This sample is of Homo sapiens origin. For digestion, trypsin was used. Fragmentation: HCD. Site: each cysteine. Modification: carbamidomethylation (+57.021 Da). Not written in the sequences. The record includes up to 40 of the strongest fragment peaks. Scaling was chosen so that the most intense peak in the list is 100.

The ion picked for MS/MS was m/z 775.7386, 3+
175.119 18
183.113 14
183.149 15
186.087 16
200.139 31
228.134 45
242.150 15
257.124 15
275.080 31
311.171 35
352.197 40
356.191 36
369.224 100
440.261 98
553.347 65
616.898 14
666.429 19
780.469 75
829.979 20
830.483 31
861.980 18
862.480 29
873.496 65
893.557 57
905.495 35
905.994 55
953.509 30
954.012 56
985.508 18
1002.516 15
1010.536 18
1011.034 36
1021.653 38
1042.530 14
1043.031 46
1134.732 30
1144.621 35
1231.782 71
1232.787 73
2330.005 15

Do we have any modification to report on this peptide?
Yes, namely oxidation on M10.

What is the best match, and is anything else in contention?
AGLNCSTENM[Oxidation]PIKINLIAPPR - 99%

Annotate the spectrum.
y1 +R = 175.12; y3 +PP = 369.22; y4 +A = 440.26; y5 +I = 553.35; y6 +L = 666.43; y7 +N = 780.47; y8 +I = 893.56; y9 +K = 1021.65; y10 +I = 1134.73; y11 +P = 1231.78; y15++ = 861.98; y16++ +S = 905.50; y17++ +C = 985.51; y18++ +N = 1042.53; b3 +AGL = 242.15; b4 +N = 356.19; y3-NH3 = 352.20; y15-CH4SO++ = 829.98; y16-CH4SO++ = 873.50; y17-CH4SO++ = 953.51; y18-CH4SO++ = 1010.54; int(LN-CO) = 200.14; int(LN) = 228.13; int(NC) = 275.08; y15-CH4SO++ iso1 = 830.48; y15++ iso1 = 862.48; y16++ iso1 = 905.99; y17-CH4SO++ iso1 = 954.01; y18-CH4SO++ iso1 = 1011.03; y11 iso1 = 1232.79

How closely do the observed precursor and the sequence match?
The error is -1.8 ppm relative to the theoretical m/z of 775.7400.

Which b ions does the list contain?
b3 and b4.